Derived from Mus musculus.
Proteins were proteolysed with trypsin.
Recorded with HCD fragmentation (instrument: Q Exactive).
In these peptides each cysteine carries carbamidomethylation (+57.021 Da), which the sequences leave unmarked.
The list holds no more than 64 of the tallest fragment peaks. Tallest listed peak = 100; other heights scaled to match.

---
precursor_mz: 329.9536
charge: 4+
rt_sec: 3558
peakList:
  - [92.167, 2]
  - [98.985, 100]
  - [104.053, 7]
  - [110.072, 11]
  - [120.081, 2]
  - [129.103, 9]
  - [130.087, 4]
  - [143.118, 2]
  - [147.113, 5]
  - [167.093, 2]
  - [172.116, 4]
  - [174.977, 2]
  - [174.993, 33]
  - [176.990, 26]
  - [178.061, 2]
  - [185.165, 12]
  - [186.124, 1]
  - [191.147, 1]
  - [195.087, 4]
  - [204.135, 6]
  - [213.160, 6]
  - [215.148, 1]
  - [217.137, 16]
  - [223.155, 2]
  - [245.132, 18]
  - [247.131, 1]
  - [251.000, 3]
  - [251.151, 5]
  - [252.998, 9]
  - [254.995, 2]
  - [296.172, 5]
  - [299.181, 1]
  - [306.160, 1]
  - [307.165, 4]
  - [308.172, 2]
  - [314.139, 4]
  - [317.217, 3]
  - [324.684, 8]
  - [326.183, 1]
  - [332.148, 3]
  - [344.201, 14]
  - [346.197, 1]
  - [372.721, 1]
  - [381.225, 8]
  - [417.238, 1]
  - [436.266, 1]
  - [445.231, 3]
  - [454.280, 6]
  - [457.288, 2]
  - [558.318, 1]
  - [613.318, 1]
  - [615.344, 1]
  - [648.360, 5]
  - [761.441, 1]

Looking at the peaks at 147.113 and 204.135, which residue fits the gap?
It works out to 57.022, which fits glycine (G) (residue mass 57.021).

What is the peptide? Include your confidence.
- MIVIVLGHHLGK (prob. 0.99)

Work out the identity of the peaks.
b2 = 245.132, a2 = 217.137, b3 = 344.201, immonium H = 110.072, y1-H2O = 129.103, y6++ = 324.684, y7++ = 381.225, immonium M = 104.053, y2 = 204.135, y4 = 454.280, y5++ = 296.172, y6 = 648.360, y1 = 147.113, y1-NH3 = 130.087, int(GHH) = 332.148, int(LGHH) = 445.231, y3 = 317.217, int(LGH) = 308.172, b4 = 457.288, y7 = 761.441, y2-H2O = 186.124, y4-H2O = 436.266

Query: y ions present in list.
y1, y2, y3, y4, y5, y6 and y7.